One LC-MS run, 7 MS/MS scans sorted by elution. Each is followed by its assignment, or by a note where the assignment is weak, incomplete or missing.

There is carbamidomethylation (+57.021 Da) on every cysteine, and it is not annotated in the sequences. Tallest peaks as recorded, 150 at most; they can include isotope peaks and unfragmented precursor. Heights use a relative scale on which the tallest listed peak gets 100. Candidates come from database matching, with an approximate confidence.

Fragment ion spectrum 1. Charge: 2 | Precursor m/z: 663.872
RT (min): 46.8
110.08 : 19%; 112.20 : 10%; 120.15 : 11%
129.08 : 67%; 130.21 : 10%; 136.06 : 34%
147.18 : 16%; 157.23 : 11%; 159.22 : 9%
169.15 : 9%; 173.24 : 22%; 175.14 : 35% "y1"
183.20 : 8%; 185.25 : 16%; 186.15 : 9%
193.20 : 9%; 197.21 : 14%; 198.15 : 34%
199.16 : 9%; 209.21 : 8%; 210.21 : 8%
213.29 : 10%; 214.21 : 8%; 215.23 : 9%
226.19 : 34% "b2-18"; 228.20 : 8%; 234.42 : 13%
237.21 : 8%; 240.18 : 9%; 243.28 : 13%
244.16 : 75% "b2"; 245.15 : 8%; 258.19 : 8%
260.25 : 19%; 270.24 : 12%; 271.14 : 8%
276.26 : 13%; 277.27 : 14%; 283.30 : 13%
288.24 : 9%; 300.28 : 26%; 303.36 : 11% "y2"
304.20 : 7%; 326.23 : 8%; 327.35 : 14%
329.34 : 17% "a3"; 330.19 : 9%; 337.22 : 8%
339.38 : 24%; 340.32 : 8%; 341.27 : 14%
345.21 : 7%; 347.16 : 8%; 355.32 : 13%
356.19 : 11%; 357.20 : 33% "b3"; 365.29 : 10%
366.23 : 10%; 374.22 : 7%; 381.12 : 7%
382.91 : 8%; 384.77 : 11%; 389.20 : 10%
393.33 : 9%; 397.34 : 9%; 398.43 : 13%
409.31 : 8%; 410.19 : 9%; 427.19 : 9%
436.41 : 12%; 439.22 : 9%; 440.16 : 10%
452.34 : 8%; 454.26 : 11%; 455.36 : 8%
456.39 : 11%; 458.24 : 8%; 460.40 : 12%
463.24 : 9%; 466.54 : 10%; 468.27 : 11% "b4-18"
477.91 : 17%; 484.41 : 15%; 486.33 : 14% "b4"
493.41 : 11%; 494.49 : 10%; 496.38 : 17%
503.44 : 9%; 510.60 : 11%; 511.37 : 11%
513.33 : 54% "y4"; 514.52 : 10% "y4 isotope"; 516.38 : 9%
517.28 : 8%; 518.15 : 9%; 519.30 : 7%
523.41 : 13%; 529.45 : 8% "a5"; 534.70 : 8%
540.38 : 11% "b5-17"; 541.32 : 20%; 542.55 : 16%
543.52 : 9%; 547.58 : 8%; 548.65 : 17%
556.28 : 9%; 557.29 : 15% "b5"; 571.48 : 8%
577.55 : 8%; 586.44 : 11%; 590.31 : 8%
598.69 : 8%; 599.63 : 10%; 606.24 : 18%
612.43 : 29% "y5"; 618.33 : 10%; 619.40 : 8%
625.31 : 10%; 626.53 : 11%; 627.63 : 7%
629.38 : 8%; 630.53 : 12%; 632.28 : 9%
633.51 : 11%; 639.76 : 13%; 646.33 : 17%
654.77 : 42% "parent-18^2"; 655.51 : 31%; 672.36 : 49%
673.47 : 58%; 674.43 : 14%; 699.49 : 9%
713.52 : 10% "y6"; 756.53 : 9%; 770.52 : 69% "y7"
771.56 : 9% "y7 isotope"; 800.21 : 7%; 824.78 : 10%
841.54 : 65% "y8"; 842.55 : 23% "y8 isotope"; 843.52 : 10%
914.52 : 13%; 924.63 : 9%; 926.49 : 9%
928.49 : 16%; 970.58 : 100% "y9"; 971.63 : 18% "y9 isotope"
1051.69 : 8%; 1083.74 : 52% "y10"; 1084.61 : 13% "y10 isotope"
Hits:
* N[Deamidated]KIEAGTVPLQR | 98%

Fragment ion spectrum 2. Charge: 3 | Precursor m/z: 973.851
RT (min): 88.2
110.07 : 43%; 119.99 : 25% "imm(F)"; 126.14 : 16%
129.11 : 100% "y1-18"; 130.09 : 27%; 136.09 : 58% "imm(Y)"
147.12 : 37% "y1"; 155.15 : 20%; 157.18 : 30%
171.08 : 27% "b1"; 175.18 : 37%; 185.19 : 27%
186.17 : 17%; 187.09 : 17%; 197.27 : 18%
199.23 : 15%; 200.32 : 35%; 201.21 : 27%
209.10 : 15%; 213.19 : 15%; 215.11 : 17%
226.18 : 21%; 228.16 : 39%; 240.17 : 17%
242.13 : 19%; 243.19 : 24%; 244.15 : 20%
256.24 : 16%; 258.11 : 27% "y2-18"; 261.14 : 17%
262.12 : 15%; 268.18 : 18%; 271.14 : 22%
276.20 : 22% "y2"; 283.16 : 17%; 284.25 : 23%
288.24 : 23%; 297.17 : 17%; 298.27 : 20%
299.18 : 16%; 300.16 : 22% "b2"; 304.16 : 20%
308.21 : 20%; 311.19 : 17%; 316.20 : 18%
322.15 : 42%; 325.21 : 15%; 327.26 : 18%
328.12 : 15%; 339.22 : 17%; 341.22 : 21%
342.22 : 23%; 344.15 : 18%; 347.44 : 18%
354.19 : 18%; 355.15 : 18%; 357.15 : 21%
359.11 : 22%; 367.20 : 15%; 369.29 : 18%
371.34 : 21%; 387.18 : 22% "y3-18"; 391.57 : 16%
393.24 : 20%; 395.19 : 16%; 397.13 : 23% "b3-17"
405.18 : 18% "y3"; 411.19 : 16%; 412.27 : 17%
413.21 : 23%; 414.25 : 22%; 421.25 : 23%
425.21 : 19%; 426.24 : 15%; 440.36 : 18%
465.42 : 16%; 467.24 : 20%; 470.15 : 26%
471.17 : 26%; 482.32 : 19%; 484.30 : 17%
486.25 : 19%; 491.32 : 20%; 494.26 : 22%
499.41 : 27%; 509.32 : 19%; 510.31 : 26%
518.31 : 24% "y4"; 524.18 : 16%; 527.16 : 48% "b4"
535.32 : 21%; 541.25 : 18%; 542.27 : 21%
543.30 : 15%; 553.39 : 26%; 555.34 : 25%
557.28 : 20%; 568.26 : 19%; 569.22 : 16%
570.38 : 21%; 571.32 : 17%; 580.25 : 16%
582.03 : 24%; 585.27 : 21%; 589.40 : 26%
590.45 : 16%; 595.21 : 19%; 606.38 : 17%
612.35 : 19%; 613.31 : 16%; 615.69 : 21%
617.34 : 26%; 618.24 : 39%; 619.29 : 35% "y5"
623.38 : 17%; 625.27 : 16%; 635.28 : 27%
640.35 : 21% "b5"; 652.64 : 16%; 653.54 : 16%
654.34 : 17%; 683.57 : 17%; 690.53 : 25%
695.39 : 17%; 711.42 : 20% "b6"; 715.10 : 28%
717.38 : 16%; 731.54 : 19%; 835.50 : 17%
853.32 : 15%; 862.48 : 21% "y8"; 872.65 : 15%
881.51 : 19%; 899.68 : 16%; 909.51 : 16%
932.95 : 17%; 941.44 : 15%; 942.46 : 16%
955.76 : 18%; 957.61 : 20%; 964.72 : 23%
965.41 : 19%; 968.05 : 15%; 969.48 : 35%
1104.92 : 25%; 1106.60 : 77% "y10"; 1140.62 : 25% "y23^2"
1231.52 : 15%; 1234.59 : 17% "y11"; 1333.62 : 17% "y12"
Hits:
* [Acetyl]-KENIIAAAQAGASGYVVKPFTAATLEEK | 60%
* K[Acetyl]ENIIAAAQAGASGYVVKPFTAATLEEK | 25%

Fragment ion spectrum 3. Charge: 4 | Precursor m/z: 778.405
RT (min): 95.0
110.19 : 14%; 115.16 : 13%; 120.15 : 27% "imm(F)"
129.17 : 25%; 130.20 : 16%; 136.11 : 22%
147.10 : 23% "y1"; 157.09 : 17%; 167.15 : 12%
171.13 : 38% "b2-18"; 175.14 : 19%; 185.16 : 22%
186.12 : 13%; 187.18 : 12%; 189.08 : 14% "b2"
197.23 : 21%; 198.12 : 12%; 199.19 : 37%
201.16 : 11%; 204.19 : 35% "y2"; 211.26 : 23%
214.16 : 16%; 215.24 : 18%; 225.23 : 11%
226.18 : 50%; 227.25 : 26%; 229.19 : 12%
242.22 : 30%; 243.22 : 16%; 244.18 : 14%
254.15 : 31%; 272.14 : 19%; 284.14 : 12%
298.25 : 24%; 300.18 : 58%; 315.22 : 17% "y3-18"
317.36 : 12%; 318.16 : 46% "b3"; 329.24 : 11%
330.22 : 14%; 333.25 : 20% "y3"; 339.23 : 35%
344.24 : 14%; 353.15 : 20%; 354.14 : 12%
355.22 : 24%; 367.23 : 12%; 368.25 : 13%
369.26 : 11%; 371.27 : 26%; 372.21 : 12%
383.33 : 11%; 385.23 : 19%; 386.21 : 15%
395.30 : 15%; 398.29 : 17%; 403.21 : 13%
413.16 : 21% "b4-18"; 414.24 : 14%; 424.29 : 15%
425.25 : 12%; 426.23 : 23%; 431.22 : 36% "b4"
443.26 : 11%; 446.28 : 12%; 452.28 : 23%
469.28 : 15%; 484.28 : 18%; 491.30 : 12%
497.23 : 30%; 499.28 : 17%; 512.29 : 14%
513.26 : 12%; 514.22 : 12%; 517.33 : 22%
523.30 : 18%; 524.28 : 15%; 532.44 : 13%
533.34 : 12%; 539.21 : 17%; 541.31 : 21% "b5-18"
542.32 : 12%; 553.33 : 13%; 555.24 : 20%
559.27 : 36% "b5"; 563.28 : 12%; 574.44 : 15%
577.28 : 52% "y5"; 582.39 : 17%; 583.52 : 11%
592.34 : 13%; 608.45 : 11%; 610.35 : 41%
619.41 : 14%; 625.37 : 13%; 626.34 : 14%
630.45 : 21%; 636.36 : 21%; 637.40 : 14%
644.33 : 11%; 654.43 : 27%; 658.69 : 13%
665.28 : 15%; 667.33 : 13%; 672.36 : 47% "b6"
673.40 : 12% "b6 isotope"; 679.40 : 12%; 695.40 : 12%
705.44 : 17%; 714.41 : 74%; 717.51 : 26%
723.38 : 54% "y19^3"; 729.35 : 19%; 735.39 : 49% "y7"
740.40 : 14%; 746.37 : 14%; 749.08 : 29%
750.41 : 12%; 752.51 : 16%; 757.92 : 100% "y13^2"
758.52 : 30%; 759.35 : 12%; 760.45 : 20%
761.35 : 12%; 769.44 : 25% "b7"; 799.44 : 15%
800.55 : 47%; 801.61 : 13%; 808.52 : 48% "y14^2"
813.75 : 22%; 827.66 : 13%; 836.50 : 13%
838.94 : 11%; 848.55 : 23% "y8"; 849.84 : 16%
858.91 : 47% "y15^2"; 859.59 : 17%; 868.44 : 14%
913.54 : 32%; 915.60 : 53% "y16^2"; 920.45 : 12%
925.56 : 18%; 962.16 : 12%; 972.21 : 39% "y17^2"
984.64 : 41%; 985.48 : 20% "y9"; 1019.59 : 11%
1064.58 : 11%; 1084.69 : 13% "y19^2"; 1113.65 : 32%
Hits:
* STELQLPSSPQLITTPTLW[Dioxidation]HLGTPFEGK | 85%

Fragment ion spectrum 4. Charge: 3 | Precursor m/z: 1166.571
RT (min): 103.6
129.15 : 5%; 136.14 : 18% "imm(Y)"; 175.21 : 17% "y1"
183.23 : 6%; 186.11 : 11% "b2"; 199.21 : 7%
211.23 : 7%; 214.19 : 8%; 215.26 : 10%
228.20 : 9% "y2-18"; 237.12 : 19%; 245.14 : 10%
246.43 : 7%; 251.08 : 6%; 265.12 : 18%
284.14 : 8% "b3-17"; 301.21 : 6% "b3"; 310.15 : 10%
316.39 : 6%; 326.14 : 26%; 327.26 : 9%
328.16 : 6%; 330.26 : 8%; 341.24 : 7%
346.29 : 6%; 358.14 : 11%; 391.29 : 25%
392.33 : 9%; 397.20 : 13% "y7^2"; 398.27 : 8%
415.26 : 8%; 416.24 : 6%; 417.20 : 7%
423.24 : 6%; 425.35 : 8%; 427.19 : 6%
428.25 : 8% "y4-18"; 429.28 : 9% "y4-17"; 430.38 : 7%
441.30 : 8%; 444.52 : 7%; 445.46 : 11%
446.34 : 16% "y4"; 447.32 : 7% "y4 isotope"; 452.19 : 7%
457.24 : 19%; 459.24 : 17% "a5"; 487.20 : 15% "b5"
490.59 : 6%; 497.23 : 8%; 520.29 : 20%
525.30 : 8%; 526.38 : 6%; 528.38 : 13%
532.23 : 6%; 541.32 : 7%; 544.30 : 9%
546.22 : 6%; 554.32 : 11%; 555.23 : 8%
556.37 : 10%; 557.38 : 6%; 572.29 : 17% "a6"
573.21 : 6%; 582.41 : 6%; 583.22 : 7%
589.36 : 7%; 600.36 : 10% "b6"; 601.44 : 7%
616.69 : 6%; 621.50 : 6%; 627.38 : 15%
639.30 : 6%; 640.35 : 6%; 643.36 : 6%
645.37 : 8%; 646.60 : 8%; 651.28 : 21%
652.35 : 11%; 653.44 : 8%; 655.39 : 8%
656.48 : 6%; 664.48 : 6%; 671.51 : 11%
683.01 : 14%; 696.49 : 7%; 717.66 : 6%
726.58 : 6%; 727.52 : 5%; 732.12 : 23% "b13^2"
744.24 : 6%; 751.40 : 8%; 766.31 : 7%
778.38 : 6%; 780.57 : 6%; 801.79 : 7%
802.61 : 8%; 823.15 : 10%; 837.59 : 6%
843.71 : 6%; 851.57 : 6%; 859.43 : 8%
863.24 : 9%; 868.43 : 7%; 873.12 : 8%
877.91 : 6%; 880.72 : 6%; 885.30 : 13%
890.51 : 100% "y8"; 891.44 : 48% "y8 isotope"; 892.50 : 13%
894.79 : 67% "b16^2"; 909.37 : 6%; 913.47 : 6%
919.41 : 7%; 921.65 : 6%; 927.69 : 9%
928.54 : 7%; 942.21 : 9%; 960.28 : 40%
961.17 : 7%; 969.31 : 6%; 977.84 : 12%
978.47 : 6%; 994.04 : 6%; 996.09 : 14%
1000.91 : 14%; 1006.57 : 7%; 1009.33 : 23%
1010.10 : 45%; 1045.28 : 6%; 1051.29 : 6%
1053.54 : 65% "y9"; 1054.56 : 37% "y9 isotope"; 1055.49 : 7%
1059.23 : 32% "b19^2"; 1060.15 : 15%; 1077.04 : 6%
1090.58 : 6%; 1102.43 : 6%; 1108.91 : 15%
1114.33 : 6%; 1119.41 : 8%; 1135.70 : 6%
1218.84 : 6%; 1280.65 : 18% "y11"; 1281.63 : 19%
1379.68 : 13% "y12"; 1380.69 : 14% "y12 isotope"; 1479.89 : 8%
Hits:
* GQDDAIM[Oxidation]EQHHIAPIDMVVVNLYPFAETVAR with an M+2 precursor | 65%
* GQDDAIM[Oxidation]EQHHIAPIDMVVVN[Deamidated]LYPFAETVAR with an M+1 precursor | 15%
* GQDDAIM[Oxidation]EQ[Deamidated]HHIAPIDMVVVNLYPFAETVAR with an M+1 precursor | 15%

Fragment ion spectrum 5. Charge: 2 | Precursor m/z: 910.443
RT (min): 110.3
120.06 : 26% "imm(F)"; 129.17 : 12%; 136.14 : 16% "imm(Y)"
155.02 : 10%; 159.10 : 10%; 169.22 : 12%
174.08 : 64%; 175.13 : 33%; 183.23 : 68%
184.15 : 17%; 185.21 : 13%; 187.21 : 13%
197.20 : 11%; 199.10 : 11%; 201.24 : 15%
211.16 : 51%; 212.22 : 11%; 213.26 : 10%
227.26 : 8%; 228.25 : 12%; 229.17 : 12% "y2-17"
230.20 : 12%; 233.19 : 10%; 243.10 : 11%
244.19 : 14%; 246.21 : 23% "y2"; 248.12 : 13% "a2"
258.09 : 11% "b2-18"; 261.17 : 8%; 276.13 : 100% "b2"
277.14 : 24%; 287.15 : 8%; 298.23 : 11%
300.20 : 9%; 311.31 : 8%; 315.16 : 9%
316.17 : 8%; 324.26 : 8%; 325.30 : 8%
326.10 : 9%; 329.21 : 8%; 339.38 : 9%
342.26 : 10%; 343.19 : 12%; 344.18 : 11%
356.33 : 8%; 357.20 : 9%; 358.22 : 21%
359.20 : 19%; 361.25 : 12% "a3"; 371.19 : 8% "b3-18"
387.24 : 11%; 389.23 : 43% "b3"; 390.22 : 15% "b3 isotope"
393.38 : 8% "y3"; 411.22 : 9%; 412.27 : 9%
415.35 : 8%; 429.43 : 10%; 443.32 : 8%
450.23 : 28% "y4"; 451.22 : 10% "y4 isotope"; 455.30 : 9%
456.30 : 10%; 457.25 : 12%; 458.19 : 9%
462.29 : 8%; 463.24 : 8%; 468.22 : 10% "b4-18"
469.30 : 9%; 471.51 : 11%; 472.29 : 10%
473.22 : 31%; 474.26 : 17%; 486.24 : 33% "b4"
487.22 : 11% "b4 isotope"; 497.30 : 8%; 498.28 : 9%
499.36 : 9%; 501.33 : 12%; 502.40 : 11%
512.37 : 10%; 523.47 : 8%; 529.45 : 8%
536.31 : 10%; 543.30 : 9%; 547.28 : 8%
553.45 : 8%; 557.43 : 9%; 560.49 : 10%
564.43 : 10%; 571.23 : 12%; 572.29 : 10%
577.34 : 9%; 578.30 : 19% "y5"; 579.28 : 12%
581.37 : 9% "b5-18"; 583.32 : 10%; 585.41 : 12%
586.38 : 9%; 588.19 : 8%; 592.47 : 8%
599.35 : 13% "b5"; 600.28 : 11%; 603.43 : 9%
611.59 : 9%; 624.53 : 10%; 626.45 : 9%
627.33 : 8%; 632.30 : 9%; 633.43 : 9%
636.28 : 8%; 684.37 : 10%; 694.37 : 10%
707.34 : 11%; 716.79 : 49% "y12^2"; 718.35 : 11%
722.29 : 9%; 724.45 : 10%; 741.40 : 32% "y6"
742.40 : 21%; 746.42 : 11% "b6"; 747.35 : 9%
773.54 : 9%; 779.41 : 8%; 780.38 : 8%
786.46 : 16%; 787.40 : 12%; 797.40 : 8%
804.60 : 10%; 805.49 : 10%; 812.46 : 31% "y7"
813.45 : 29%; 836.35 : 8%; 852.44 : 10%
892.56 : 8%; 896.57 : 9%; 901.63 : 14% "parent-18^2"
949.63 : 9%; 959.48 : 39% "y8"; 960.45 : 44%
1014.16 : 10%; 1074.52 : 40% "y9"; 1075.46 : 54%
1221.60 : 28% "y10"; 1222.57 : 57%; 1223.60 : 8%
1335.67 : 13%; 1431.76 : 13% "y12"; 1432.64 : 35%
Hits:
* GW[Dioxidation]LPLFDFAYQGFAR | 85%

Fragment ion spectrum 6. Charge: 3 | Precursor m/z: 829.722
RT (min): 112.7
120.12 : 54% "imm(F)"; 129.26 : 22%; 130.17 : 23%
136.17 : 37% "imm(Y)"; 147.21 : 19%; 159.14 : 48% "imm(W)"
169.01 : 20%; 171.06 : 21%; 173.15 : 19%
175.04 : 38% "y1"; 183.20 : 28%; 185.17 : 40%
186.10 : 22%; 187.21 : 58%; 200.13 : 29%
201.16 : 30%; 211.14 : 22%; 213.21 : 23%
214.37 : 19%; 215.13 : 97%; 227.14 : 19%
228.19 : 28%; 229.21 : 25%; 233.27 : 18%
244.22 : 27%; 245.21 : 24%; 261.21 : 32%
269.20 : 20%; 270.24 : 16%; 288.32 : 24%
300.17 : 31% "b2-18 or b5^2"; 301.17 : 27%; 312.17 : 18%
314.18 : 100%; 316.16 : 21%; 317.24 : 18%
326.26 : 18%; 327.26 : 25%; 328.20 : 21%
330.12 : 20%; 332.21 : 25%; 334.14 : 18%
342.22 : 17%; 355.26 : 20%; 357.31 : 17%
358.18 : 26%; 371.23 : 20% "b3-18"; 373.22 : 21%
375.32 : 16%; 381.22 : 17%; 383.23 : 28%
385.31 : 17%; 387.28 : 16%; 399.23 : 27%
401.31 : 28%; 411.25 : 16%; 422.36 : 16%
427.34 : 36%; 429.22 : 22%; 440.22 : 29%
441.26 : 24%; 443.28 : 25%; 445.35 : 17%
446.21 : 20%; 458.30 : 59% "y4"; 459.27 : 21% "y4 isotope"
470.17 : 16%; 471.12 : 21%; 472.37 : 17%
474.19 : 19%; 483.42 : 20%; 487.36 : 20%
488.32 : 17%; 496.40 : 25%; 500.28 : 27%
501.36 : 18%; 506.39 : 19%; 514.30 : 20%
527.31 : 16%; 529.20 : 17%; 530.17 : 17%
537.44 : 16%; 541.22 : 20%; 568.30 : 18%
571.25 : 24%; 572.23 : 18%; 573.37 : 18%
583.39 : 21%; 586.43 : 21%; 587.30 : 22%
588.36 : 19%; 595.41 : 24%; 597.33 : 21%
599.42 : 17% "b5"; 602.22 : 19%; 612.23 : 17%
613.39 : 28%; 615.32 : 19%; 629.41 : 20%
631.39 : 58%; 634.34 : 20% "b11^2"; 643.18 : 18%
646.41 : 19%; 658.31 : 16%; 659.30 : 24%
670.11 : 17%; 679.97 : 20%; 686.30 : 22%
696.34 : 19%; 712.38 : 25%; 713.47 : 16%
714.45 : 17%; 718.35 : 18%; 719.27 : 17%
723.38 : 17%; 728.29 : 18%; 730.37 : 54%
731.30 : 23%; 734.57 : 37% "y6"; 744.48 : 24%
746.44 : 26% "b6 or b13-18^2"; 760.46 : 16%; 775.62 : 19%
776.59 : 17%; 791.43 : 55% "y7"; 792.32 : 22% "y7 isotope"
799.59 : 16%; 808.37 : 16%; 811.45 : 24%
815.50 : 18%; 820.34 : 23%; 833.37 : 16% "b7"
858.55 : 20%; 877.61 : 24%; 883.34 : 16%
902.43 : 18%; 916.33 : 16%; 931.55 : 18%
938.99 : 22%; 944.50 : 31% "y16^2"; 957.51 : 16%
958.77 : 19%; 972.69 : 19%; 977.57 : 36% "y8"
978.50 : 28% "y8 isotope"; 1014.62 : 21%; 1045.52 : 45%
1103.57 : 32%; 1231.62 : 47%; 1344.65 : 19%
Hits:
* WMAPIM[Oxidation]SFTADEIWGYLPGER with an M+1 precursor | 75%
* WM[Oxidation]APIMSFTADEIWGYLPGER with an M+1 precursor | 15%

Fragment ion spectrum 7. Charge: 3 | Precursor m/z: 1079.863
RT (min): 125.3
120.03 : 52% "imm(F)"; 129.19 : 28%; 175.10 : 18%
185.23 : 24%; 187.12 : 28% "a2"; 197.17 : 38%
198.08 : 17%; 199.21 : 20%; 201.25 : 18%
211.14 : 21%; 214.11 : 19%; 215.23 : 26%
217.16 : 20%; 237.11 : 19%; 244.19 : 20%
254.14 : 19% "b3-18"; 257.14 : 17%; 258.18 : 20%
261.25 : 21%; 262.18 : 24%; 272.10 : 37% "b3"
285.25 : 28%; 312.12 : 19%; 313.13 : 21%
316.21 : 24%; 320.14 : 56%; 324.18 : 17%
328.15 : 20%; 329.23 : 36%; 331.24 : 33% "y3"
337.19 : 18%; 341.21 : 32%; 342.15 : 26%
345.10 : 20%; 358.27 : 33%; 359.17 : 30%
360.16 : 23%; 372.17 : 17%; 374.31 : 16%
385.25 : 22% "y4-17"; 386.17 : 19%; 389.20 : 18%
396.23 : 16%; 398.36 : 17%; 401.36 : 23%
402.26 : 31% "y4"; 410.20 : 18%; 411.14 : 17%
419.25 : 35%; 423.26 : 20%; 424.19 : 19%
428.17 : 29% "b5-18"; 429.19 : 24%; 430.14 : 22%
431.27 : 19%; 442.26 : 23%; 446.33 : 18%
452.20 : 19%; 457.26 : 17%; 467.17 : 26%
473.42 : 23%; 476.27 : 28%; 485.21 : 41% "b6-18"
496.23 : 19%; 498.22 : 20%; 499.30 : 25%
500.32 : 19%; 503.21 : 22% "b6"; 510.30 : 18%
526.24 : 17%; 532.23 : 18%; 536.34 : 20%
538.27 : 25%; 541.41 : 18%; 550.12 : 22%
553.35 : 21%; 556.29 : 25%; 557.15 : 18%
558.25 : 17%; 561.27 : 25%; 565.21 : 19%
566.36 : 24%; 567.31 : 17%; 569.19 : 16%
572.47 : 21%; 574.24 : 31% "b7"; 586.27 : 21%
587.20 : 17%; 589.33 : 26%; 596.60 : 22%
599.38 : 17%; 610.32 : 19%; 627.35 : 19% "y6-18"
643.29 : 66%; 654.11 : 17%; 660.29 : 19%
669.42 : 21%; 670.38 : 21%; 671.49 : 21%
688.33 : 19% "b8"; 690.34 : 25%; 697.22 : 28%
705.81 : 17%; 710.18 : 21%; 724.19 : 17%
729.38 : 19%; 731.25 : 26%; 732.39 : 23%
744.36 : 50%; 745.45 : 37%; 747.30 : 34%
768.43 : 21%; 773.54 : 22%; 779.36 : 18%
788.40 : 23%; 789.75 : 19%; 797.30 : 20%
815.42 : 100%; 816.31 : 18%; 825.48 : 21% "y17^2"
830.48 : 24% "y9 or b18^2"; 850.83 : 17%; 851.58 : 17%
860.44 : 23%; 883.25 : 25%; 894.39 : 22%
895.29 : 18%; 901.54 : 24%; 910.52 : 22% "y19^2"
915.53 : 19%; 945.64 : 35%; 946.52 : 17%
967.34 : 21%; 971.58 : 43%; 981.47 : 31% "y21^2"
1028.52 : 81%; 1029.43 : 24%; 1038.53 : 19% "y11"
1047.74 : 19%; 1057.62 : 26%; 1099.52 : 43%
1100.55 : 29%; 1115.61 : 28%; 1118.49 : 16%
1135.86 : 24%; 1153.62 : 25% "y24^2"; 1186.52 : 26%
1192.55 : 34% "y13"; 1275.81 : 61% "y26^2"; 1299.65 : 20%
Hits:
* [Acetyl]-TAGSSGANPFACIAAGIASLWGPAHGGANEAALK | 90%

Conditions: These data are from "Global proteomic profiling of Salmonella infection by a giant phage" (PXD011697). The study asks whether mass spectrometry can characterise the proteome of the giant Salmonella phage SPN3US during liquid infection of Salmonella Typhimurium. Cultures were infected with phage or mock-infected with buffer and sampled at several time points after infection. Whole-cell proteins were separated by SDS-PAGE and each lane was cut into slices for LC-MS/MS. The sample: organism: Salmonella enterica serovar Typhimurium; material: cells; medium: M9CA medium with glucose. The protease here was trypsin. Analysis was carried out on Orbitrap Fusion Lumos. MS2 resolution: low (0.5 m/z tolerance).